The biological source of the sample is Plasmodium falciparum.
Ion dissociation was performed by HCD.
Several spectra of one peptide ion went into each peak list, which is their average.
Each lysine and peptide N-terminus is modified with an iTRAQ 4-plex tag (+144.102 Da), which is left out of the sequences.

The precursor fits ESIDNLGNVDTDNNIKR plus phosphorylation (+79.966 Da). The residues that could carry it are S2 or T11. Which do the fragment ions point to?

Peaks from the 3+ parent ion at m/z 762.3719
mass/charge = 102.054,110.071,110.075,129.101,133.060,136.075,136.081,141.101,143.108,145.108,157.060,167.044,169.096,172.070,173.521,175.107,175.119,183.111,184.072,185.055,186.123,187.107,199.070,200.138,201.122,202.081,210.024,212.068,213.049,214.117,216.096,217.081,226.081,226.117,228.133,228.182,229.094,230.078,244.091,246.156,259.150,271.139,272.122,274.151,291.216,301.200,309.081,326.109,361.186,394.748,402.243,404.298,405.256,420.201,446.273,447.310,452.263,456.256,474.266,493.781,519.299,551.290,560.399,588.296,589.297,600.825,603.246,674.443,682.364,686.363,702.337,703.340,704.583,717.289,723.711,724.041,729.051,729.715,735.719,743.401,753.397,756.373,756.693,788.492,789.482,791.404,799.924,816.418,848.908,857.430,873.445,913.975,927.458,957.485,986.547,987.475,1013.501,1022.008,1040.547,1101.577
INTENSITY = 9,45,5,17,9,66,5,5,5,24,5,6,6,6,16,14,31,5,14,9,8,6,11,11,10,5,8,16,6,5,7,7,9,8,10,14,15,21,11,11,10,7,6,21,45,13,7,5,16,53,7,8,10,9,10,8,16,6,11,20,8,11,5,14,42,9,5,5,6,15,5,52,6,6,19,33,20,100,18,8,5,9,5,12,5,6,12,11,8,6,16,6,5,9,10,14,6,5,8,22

b2 at 361.186, b4 at 589.297 and b5 at 703.340 can be explained by T11 but not by S2. ESIDNLGNVDT[Phospho]DNNIKR, modified at T11.

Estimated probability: 99%
Ion assignments:
- 102.054: Imm-E
- 145.108: tag ion
- 172.070: int(GN)
- 175.119: y1
- 183.111: int(SI-H2O)
- 186.123: int(NV-CO)
- 200.138: int(NL-CO)
- 201.122: int(SI)
- 202.081: int(DN-CO)
- 214.117: int(NV)
- 228.133: int(NL)
- 229.094: int(NN)
- 230.078: int(DN)
- 246.156: a1
- 271.139: int(GNV)
- 274.151: b1
- 361.186: b2
- 394.748: y5²⁺
- 446.273: a3
- 447.310: y2
- 452.263: y6²⁺
- 456.256: b3-H2O
- 474.266: b3
- 493.781: y7-H3PO4²⁺
- 551.290: y8-H3PO4²⁺
- 560.399: y3
- 589.297: b4
- 600.825: y9-H3PO4²⁺
- 674.443: y4
- 686.363: y11-H3PO4²⁺
- 703.340: b5
- 729.715: p-H3PO4³⁺
- 756.373: p-H2O³⁺
- 756.693: p-NH3³⁺
- 788.492: y5
- 789.482: y5 M+1
- 799.924: y13-H3PO4²⁺
- 816.418: b6
- 848.908: y13²⁺
- 857.430: y14-H3PO4²⁺
- 873.445: b7
- 913.975: y15-H3PO4²⁺
- 957.485: y16-H3PO4²⁺
- 986.547: y7-H3PO4
- 987.475: b8
- 1101.577: y8-H3PO4